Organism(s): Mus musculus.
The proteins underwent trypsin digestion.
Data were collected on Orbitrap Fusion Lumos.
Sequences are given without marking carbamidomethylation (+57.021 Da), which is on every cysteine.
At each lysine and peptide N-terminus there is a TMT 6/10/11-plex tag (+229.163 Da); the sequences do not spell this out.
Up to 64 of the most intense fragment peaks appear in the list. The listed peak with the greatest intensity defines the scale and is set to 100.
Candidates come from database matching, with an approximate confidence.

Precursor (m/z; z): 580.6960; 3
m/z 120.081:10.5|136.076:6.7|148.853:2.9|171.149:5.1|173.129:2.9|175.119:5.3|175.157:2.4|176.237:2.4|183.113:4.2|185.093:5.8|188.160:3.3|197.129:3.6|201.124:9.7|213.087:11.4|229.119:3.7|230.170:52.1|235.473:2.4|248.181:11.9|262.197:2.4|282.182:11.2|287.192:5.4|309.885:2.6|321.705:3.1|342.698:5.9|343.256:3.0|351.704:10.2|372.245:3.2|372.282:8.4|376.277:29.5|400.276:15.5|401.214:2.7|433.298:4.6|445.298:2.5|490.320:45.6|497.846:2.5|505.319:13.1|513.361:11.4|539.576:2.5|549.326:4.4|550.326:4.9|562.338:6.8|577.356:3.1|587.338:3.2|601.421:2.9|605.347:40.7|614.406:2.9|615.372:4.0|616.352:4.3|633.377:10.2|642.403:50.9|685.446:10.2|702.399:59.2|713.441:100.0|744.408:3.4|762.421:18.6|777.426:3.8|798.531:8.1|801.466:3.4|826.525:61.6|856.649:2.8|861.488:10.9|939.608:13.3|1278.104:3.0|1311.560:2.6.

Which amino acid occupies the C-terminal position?
Lysine, K.

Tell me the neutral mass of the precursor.
In daltons, 1739.066, from (m/z − 1.00728) × 3.

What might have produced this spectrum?
#1 GIIEALLVPDGGK [99%]

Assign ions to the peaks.
713.44 is b5; 826.53 is b6; 702.40 is y5; 230.17 is tag ion; 642.40 is b4; 490.32 is y3; 605.35 is y4; 376.28 is y1; 400.28 is b2; 939.61 is b7; 505.32 is y8-H2O++; 213.09 is internal PD; 513.36 is b3; 351.70 is y5++; 685.45 is a5; 372.28 is a2; 798.53 is a6; 342.70 is y5-H2O++; 185.09 is internal PD-CO; 287.19 is b1; 433.30 is y2; 197.13 is internal VP; 801.47 is y6; 587.34 is y4-H2O; 614.41 is a4

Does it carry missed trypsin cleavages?
None.